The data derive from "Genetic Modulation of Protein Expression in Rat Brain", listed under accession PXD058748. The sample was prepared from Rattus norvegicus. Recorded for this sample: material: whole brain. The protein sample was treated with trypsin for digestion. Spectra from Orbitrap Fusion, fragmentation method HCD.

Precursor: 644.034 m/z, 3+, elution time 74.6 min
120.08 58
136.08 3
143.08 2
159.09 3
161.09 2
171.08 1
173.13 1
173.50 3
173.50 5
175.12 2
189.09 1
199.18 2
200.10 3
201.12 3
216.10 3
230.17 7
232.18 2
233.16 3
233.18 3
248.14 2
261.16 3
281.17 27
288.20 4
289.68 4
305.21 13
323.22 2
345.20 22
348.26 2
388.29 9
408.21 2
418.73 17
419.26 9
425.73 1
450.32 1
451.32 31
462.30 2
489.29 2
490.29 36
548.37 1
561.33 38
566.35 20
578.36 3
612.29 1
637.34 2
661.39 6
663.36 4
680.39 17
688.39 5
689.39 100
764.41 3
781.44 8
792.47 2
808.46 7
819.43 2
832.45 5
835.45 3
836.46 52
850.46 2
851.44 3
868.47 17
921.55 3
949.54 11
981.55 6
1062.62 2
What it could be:
1) [TMTpro]-NAAQFLLSTNDK[TMTpro] | 99%
Modifications: a TMTpro tag on the N-terminus and a TMTpro tag on K12; Calculated mass: 1929.0817 Da; Cleavages seen: 11 of 11; Protein match: Serine/threonine-protein phosphatase 2A 55 kDa regulatory subunit B alpha isoform (Ppp2r2a, P36876); Taxon: Rattus norvegicus; Measured neutral mass: 1929.080 Da
Marked peaks: 451.32 (y1); 566.35 (y2); 680.39 (y3); 781.44 (y4); 868.47 (y5); 981.55 (y6); 419.26 (b1); 490.29 (b2); 561.33 (b3); 689.39 (b4); 836.46 (b5); 949.54 (b6); 1062.62 (b7); 663.36 (y3-NH3); 764.41 (y4-NH3); 850.46 (y5-H2O); 851.44 (y5-NH3); 425.73 (y5-H2O++); 819.43 (b5-NH3); 462.30 (a2); 661.39 (a4); 808.46 (a5); 921.55 (a6); 143.08 (int AA); 161.09 (int ST-CO); 171.08 (int ST-H2O); 173.13 (int LS-CO); 189.09 (int ST); 200.10 (int AQ); 201.12 (int LS); 216.10 (int TN); 233.16 (int FL-CO); 261.16 (int FL); 120.08 (Imm-F); 305.21 (tag ion)